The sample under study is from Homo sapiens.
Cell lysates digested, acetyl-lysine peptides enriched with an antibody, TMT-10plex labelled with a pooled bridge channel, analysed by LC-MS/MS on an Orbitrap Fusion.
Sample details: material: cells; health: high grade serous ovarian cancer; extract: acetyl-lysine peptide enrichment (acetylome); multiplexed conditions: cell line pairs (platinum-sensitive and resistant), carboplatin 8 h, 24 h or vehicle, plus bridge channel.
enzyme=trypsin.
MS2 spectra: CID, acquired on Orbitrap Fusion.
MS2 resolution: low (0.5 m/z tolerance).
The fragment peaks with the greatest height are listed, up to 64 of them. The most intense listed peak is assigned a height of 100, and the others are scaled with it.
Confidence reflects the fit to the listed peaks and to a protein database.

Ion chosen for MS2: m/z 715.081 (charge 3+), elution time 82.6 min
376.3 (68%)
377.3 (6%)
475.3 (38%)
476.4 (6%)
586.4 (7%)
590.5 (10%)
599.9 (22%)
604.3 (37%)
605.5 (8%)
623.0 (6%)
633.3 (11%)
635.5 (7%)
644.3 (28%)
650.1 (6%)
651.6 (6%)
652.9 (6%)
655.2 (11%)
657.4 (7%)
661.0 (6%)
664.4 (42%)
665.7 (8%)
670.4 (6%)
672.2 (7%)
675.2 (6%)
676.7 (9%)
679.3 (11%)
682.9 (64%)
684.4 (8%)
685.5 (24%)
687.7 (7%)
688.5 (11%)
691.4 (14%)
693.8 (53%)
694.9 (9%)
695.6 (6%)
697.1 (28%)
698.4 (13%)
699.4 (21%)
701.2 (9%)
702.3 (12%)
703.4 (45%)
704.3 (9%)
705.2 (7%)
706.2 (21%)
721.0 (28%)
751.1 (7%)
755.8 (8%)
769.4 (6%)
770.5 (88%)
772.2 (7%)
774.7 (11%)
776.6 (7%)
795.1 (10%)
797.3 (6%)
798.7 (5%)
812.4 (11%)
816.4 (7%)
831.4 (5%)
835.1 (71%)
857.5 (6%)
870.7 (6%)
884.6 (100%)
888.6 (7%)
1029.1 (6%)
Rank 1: (tmt)-ITEAPASEK(ac)EIVEVK(tmt) [secure, 99%]
Share of listed intensity explained: 56%; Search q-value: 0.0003; Protein match: High mobility group nucleosome-binding domain-containing protein 5 (HMGN5, P82970); Residues: 87-101; Measured neutral mass: 2142.221 Da; Stretches of unproven order: I1-A4, E8-K9
What each peak is: 376.3 = y1+ | 377.3 = y1+ iso1 | 475.3 = y2+ | 476.4 = y2+ iso1 | 586.4 = y3-H2O+ | 599.9 = b9++ | 604.3 = y3+ | 623.0 = y8++ | 644.3 = b4+ | 655.2 = b10-H2O++ | 664.4 = b10++ | 702.3 = y10++ | 703.4 = y4+ | 704.3 = y4+ iso1 | 721.0 = b11++ | 770.5 = b12++ | 812.4 = b6+ | 816.4 = y5+ | 835.1 = b13++ | 884.6 = b14++